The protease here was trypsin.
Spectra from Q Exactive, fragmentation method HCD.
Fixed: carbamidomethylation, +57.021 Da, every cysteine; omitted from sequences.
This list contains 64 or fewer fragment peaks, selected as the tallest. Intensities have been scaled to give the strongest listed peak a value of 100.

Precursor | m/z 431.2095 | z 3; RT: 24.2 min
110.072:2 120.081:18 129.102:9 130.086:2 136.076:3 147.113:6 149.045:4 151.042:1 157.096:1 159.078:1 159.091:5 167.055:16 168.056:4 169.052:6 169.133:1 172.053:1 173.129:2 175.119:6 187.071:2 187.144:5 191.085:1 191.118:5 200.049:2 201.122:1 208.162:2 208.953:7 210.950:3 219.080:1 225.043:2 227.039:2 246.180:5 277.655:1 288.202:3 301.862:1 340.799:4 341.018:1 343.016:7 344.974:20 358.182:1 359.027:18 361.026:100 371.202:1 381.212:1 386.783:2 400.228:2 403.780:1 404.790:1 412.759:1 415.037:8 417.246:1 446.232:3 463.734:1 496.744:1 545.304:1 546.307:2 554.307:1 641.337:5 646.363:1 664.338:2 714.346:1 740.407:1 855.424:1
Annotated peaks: Imm-H = 110.07; Imm-F = 120.08; y1 = 175.12; a2 = 191.12; y4^2+ = 277.66; y2 = 288.20; y3 = 417.25; y8^2+ = 463.73; y4 = 554.31; y5 = 641.34; y6 = 740.41; y7 = 855.42
Interpretation: AFM(ox)ADVSHELR - 0.90
Monoisotopic mass: 1290.6027 Da
Precursor error: +3.1 ppm
Explained intensity: 14%
Cleavages seen: 8 of 10
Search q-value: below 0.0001
Measured neutral mass: 1290.607 Da